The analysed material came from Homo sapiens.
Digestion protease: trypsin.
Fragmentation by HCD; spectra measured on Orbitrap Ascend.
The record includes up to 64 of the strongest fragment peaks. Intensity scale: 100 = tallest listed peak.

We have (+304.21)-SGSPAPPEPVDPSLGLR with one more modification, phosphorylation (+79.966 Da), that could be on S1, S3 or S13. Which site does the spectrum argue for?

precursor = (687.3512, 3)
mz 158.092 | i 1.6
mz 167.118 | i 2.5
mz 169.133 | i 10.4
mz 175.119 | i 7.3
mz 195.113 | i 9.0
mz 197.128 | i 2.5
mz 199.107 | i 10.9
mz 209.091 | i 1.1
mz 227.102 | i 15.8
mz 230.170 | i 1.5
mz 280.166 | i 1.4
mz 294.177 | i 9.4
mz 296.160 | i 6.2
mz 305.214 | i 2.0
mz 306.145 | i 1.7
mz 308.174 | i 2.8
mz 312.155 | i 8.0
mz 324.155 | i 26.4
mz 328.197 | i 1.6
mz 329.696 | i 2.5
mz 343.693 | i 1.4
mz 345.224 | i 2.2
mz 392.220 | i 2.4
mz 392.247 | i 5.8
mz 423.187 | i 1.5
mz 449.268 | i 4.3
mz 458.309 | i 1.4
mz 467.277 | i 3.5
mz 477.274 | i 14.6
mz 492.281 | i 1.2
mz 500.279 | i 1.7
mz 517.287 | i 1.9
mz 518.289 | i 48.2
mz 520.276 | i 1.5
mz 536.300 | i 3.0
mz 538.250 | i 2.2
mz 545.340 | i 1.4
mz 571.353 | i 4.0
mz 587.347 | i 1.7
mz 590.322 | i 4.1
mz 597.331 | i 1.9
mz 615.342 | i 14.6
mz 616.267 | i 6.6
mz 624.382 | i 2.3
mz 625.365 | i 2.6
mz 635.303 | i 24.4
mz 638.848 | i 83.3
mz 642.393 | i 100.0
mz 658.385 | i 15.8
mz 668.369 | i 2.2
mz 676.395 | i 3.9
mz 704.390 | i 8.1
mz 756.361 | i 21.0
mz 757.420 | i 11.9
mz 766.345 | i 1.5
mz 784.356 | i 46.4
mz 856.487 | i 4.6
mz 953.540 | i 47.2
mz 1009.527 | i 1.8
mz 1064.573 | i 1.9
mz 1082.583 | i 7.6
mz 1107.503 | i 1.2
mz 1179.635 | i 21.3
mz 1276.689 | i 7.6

A modification at S3 accounts for b1 at 392.247 and b2 at 449.268, whereas one at S1 does not. On the basis of y12 2+ at 638.848, y6 at 642.393 and y9 at 953.540, the site that fits is S3, not S13. The modified residue is S3: (+304.21)-SGS(+79.97)PAPPEPVDPSLGLR.

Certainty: 0.99
Interpreted peaks:
175.119,y1
345.224,y3
458.309,y4
545.340,y5
642.393,y6
757.420,y7
856.487,y8
953.540,y9
477.274,y9 2+
1082.583,y10
1179.635,y11
590.322,y11 2+
1276.689,y12
638.848,y12 2+
392.247,b1
449.268,b2
616.267,b3
784.356,b5
1107.503,b8
158.092,y1-NH3
328.197,y3-NH3
624.382,y6-H2O
625.365,y6-NH3
1064.573,y10-H2O
518.289,b3-H3PO4
615.342,b4-H3PO4
766.345,b5-H2O
1009.527,b8-H3PO4
756.361,a5
167.118,int. PP-CO
169.133,int. PV-CO
195.113,int. PP
197.128,int. PV
199.107,int. PE-CO
209.091,int. PE-H2O
227.102,int. PE
306.145,int. PPE-H2O
312.155,int. PVD
324.155,int. PPE
520.276,int. PPEPV
538.250,int. PEPVD
635.303,int. PPEPVD
305.214,tag ion